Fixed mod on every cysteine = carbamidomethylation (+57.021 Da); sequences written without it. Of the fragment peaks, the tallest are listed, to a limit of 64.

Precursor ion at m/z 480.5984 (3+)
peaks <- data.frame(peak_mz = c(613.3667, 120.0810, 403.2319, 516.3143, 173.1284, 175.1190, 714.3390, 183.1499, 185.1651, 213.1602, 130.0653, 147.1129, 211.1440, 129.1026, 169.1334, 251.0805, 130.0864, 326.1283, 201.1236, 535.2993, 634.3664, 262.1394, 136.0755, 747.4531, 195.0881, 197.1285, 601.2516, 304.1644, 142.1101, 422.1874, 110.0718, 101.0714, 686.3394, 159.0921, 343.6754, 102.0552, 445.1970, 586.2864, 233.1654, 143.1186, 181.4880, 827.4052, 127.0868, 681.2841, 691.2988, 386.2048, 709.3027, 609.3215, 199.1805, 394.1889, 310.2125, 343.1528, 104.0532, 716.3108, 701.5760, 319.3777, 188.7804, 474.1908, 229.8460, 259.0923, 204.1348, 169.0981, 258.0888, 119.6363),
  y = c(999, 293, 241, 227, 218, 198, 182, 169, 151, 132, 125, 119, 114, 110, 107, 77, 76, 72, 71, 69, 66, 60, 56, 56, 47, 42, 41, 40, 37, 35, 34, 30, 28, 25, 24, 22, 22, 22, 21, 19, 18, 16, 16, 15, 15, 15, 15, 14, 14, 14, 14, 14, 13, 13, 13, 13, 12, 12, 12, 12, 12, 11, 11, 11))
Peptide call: GHMFLAGLPLVER
Probability: 0.99
Modified residues: none; Formula: C66H106N18O16S; Precursor mass error: -1.5 ppm; Intensity explained: 62%; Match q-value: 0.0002; Organism: Trypanosoma brucei; Observed mass: 1438.773 Da; Order not shown by the fragments: G1-H2, F4-L5, A6-G7
Fragment annotation: y5 (613.3667) | imm(F) (120.0810) | y3 (403.2319) | y4 (516.3143) | y1 (175.1190) | b7 (714.3390) | int. LP-28 (183.1499) | int. LV-28 (185.1651) | int. LV (213.1602) | int. LP (211.1440) | b3 (326.1283) | b2 (195.0881) | y2 (304.1644) | imm(H) (110.0718) | imm(E) (102.0552) | b5 (586.2864) | y3-17 (386.2048) | int. PLV (310.2125) | imm(M) (104.0532)

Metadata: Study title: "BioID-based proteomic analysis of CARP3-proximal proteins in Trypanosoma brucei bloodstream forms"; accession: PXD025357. The material is from Trypanosoma brucei. Recorded for this sample: material: cells; time: bloodstream form. Proteins were cut into peptides with trypsin. Recorded on Q Exactive. Peaks come from MaxQuant's processed lists, in which most multiply charged fragments are given as 1+.